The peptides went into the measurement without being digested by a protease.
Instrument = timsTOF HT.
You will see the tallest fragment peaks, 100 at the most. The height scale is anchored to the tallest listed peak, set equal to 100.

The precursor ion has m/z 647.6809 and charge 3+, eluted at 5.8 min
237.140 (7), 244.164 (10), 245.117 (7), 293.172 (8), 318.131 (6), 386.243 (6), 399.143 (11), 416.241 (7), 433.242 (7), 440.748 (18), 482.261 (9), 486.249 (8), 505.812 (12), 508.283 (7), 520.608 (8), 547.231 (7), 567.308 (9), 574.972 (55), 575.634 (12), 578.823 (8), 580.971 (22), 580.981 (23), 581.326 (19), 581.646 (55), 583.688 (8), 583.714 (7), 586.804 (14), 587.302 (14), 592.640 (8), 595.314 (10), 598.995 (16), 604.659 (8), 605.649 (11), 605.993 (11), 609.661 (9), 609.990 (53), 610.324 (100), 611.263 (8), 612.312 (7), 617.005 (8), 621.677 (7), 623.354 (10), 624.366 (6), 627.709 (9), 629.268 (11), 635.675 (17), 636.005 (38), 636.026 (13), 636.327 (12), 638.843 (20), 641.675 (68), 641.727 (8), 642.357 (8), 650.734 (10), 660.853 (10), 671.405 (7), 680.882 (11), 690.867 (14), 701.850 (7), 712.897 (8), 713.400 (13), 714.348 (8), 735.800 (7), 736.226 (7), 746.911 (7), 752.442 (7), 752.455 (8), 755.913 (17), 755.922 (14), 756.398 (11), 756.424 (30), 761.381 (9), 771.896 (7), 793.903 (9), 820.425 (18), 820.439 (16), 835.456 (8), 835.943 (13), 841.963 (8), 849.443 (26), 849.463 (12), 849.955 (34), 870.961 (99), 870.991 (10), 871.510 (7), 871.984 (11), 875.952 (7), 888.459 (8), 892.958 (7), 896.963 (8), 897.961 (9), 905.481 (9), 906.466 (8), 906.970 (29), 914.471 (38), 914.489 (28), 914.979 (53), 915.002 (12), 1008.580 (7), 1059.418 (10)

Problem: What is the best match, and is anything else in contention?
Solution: LSTESEKSAKEKELHPK (0.99)

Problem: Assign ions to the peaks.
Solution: y16^3+ isotope 610.324; y15^2+ 870.961; precursor-H2O^3+ 641.675; y16^2+ isotope 914.979; y16^3+ 609.990; y16^2+ 914.471; b15^2+ 849.443; y15^3+ 580.971; y7^2+ 440.748; y13^2+ 755.913; y14^2+ 820.439; b11-H2O^2+ isotope 587.302; b11-H2O^2+ 586.804; b6-H2O 629.268; y5 623.354; y2 244.164; y16-H2O^2+ 905.481; b16^2+ 897.961; y8 1008.580; b14-H2O^2+ 771.896; y13-H2O^2+ 746.911; internal STE 318.131